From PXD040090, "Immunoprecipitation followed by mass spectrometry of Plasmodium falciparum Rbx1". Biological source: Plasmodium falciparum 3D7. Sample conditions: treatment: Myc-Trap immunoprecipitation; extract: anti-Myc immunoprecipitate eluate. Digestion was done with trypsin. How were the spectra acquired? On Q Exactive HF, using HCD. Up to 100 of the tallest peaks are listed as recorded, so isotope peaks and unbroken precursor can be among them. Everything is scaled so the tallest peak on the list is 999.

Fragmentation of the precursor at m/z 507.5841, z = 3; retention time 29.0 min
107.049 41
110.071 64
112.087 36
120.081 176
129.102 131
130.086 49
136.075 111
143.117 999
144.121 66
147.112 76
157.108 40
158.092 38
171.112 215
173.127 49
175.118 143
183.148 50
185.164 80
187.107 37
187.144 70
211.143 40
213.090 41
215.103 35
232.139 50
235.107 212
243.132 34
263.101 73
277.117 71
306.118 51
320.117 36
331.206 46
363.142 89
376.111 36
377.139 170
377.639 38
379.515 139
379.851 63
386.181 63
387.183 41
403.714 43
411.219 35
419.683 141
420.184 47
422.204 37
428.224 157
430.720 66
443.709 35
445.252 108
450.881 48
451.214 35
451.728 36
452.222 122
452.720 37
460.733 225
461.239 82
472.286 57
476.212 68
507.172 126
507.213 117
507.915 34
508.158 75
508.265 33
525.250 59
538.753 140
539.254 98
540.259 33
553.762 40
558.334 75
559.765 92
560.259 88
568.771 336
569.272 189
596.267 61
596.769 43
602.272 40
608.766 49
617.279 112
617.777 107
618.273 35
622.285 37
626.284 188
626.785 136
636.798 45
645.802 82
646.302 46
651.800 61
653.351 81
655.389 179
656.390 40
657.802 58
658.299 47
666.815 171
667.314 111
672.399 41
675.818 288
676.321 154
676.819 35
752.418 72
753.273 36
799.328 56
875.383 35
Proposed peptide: GIVDSENLPLNVGR, carrying a calcium ion in place of two protons (+37.947 Da) at an undetermined site (probable)
Protein: Heat shock protein 90, putative (PF3D7_1443900, Q8IL32); Location: 481-494; Protein's organism: Plasmodium falciparum
Annotation: 143.117 a2, 568.771 y10 2+, 675.818 y12 2+, 171.112 b2, 569.272 y10 2+ isotope, 626.284 y11 2+, 655.389 y6, 666.815 y12-H2O 2+, 428.224 y4-NH3, 676.321 y12 2+ isotope, 175.118 y1, 626.785 y11 2+ isotope, 617.279 y11-H2O 2+, 667.314 y12-H2O 2+ isotope, 445.252 y4, 617.777 y11-H2O 2+ isotope, 559.765 y10-H2O 2+, 560.259 y10-NH3 2+, 558.334 y5, 144.121 a2 isotope, 525.250 y9 2+, 232.139 y2, 183.148 internal LP-CO, 450.881 y12 3+, 331.206 y3, 157.108 y1-H2O, 656.390 y6 isotope, 211.143 internal LP, 158.092 y1-NH3, 187.107 internal VD-CO, 112.087 immonium R-NH3, 753.273 b7, 215.103 internal VD, 451.214 y12 3+ isotope, 676.819 y12 2+ 2nd isotope, 618.273 y11-H2O 2+ 2nd isotope